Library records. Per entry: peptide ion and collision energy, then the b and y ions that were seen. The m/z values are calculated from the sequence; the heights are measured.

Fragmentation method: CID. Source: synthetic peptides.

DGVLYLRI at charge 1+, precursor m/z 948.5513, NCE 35
272.124; 1 = b3
288.203; 1 = y2
385.208; 1 = b4
401.287; 1 = y3
548.271; 2 = b5
564.350; 1 = y4
661.356; 1 = b6
677.434; 1 = y5
776.503; 1 = y6
817.457; 7 = b7
833.524; 100 = y7

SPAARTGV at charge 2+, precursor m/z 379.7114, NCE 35
118.086; 1 = y1
175.108; 2 = y2
185.092; 29 = b2
242.137; 1 = b5(2+)
252.150; 1 = y5(2+)
256.129; 16 = b3
276.155; 5 = y3
287.669; 15 = y6(2+)
292.661; 1 = b6(2+)
321.172; 8 = b7(2+)
327.166; 6 = b4
336.195; 100 = y7(2+)
432.257; 14 = y4
483.267; 7 = b5
503.294; 36 = y5
574.331; 83 = y6
584.315; 2 = b6
641.337; 5 = b7
671.383; 2 = y7

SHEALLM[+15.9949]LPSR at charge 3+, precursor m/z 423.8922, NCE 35
175.119; 3 = y1
180.106; 8 = y3(2+)
213.093; 1 = b4(2+)
225.098; 1 = b2
236.648; 8 = y4(2+)
262.151; 3 = y2
269.635; 1 = b5(2+)
310.165; 23 = y5(2+)
326.177; 11 = b6(2+)
354.141; 1 = b3
359.204; 85 = y3
366.707; 13 = y6(2+)
399.694; 100 = b7(2+)
425.178; 1 = b4
456.236; 85 = b8(2+)
472.288; 59 = y4
504.763; 1 = b9(2+)
523.289; 2 = y9(2+)
538.262; 15 = b5
548.279; 1 = b10(2+)
591.819; 1 = y10(2+)
619.323; 21 = y5
651.346; 19 = b6
732.407; 1 = y6
798.381; 22 = b7
911.466; 3 = b8
916.528; 1 = y8

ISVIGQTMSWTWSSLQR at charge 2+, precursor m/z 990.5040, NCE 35
300.192; 1 = b3
303.178; 4 = y2
413.276; 11 = b4
416.262; 3 = y3
470.297; 3 = b5
503.294; 13 = y4
532.270; 2 = y8(2+)
590.326; 20 = y5
598.356; 4 = b6
641.306; 6 = y10(2+)
691.830; 2 = y11(2+)
699.404; 9 = b7
776.405; 21 = y6
784.370; 100 = y13(2+)
830.444; 13 = b8
840.912; 22 = y14(2+)
877.453; 43 = y7
917.476; 22 = b9
933.962; 18 = y16(2+)
1063.532; 13 = y8
1103.555; 5 = b10
1150.564; 26 = y9
1204.603; 5 = b11
1281.604; 13 = y10
1382.652; 14 = y11
1390.682; 9 = b12
1477.714; 4 = b13
1510.711; 5 = y12
1564.746; 1 = b14
1567.732; 11 = y13
1677.830; 4 = b15
1805.889; 3 = b16

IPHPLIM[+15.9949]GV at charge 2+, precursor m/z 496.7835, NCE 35
175.108; 22 = y2
211.144; 4 = b2
223.132; 1 = b4(2+)
279.674; 1 = b5(2+)
322.143; 56 = y3
336.216; 2 = b6(2+)
348.203; 32 = b3
391.715; 1 = y7(2+)
409.733; 64 = b7(2+)
435.227; 26 = y4
438.244; 36 = b8(2+)
440.241; 8 = y8(2+)
445.256; 3 = b4
548.311; 1 = y5
558.340; 37 = b5
645.364; 34 = y6
671.424; 90 = b6
782.423; 4 = y7
818.459; 100 = b7
875.481; 20 = b8
879.476; 5 = y8

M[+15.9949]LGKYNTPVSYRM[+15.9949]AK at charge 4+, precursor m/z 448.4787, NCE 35
147.113; 1 = y1
183.096; 1 = y3(2+)
218.150; 1 = y2
223.625; 1 = b4(2+)
228.788; 1 = y5(3+)
257.799; 1 = y6(3+)
261.127; 4 = b2
261.147; 4 = y4(2+)
305.157; 1 = b5(2+)
318.148; 1 = b3
323.173; 6 = y8(3+)
342.679; 1 = y5(2+)
356.855; 2 = y9(3+)
362.178; 1 = b6(2+)
365.185; 1 = y3
386.195; 1 = y6(2+)
412.702; 12 = b7(2+)
435.729; 4 = y7(2+)
449.224; 1 = y11(3+)
461.229; 1 = b8(2+)
476.243; 1 = b12(3+)
484.255; 44 = y8(2+)
491.922; 2 = y12(3+)
510.929; 100 = y13(3+)
525.255; 1 = b13(3+)
534.779; 7 = y9(2+)
548.624; 27 = y14(3+)
548.934; 27 = b14(3+)
554.279; 1 = b10(2+)
591.800; 3 = y10(2+)
609.307; 1 = b5
673.332; 6 = y11(2+)
684.350; 1 = y5
713.861; 1 = b12(2+)
723.349; 1 = b6
765.890; 1 = y13(2+)
771.382; 1 = y6
787.379; 1 = b13(2+)
822.432; 1 = y14(2+)
824.397; 1 = b7
870.450; 1 = y7
921.450; 1 = b8
967.503; 1 = y8
1020.518; 1 = b9

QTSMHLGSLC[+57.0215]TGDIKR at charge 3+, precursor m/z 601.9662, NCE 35
175.119; 11 = y1
208.653; 14 = y3(2+)
230.114; 8 = b2
266.166; 7 = y4(2+)
293.126; 1 = b5(2+)
303.214; 9 = y2
317.146; 8 = b3
345.201; 27 = y6(2+)
378.179; 2 = b7(2+)
416.298; 47 = y3
421.695; 10 = b8(2+)
425.216; 51 = y7(2+)
448.186; 5 = b4
478.237; 12 = b9(2+)
481.758; 33 = y8(2+)
525.274; 31 = y9(2+)
531.325; 26 = y4
553.785; 100 = y10(2+)
558.252; 35 = b10(2+)
585.245; 83 = b5
588.346; 78 = y5
610.327; 68 = y11(2+)
637.287; 6 = b12(2+)
678.856; 76 = y12(2+)
689.394; 60 = y6
694.800; 9 = b13(2+)
698.329; 13 = b6
744.377; 23 = y13(2+)
751.342; 10 = b14(2+)
755.350; 23 = b7
787.893; 80 = y14(2+)
815.390; 9 = b15(2+)
838.416; 9 = y15(2+)
842.383; 8 = b8
849.425; 38 = y7
955.467; 5 = b9
962.509; 7 = y8
1049.541; 4 = y9
1106.562; 13 = y10
1115.497; 2 = b10
1219.646; 1 = y11
1388.593; 1 = b13
1501.677; 1 = b14

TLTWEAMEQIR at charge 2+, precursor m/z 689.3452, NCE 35
215.139; 8 = b2
288.203; 27 = y2
316.187; 14 = b3
374.195; 1 = y6(2+)
416.262; 32 = y3
502.266; 5 = b4
531.755; 5 = y8(2+)
545.304; 49 = y4
582.279; 100 = y9(2+)
631.309; 20 = b5
638.821; 3 = y10(2+)
676.345; 44 = y5
702.346; 9 = b6
747.382; 80 = y6
833.386; 19 = b7
876.424; 72 = y7
962.429; 13 = b8
1062.504; 47 = y8
1090.487; 18 = b9
1163.551; 59 = y9
1203.571; 39 = b10

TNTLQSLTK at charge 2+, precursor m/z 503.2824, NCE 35
147.113; 2 = y1
216.098; 38 = b2
248.160; 11 = y2
317.146; 15 = b3
345.213; 1 = y6(2+)
361.245; 5 = y3
395.737; 3 = y7(2+)
430.230; 9 = b4
448.277; 27 = y4
452.759; 6 = y8(2+)
558.288; 10 = b5
576.335; 44 = y5
645.320; 2 = b6
689.419; 39 = y6
758.404; 5 = b7
790.467; 100 = y7
859.452; 6 = b8
904.510; 2 = y8